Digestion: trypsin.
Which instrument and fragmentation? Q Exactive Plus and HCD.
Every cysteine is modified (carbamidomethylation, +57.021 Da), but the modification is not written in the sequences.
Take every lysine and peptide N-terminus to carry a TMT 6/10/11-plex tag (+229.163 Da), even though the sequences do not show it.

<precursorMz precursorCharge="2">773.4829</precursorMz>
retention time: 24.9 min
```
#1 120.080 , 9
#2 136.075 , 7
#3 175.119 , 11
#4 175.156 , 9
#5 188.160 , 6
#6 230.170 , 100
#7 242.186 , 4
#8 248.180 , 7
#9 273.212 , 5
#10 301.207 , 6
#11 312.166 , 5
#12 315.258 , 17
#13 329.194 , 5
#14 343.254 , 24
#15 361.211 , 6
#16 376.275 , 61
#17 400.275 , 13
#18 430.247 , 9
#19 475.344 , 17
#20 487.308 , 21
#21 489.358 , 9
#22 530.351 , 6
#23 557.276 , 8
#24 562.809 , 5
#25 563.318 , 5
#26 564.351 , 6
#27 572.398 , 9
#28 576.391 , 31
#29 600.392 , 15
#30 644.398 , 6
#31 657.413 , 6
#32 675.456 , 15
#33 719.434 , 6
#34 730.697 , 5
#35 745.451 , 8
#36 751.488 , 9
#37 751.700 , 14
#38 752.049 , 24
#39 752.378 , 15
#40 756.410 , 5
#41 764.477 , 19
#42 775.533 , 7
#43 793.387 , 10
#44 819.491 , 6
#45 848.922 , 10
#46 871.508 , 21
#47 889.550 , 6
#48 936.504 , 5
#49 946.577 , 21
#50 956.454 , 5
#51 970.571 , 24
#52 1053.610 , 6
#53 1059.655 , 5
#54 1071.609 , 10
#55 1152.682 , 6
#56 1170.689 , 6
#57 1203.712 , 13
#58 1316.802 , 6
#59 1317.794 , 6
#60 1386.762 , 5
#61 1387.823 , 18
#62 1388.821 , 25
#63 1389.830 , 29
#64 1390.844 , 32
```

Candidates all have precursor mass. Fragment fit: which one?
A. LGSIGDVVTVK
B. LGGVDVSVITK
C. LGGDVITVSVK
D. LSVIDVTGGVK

Final answer: A, LGSIGDVVTVK.

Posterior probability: 99%
Peak annotations:
* 230.170 = whole tag
* 315.258 = a1
* 343.254 = b1
* 376.275 = y1
* 400.275 = b2
* 475.344 = y2
* 487.308 = b3
* 572.398 = a4
* 576.391 = y3
* 600.392 = b4
* 657.413 = b5
* 675.456 = y4
* 764.477 = parent-H2O^2
* 871.508 = b7
* 889.550 = y6
* 946.577 = y7
* 970.571 = b8
* 1053.610 = b9-H2O
* 1059.655 = y8
* 1152.682 = b10-H2O
* 1170.689 = b10
* 1203.712 = y10